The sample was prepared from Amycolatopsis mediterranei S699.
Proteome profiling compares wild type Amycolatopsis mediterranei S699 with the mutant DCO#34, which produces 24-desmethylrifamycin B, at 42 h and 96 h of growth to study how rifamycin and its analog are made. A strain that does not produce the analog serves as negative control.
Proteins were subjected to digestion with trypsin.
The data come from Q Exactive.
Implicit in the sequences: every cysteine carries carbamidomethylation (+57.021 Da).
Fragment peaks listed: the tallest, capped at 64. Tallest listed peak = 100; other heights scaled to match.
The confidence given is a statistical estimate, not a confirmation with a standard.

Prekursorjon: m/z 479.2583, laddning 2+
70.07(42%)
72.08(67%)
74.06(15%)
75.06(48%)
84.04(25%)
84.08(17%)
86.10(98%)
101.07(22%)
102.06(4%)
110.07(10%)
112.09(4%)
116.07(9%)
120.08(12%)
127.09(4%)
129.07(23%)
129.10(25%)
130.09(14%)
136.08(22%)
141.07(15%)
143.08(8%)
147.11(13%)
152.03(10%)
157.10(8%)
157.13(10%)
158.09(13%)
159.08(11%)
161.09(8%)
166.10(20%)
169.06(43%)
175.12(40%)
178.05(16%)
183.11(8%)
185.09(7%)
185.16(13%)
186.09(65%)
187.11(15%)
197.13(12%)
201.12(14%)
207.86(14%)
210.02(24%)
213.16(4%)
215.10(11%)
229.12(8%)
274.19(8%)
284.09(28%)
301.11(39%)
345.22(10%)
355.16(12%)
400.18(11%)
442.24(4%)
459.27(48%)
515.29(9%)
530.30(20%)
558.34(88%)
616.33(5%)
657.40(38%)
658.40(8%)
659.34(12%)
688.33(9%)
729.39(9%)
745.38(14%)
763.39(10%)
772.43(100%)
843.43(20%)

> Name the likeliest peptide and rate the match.
GQDVVNAVR
ID confidence: 0.99

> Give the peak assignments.
y1 (175.12) | y2 (274.19) | y3 (345.22) | y4 (459.27) | y5 (558.34) | y6 (657.40) | y7 (772.43) | b2 (186.09) | b3 (301.11) | b4 (400.18) | y4-NH3 (442.24) | b2-NH3 (169.06) | b3-NH3 (284.09) | a2 (158.09) | int DV-CO (187.11) | int DV (215.10) | immonium V (72.08) | immonium Q-NH3 (84.04) | immonium Q (101.07) | immonium R-NH3 (112.09)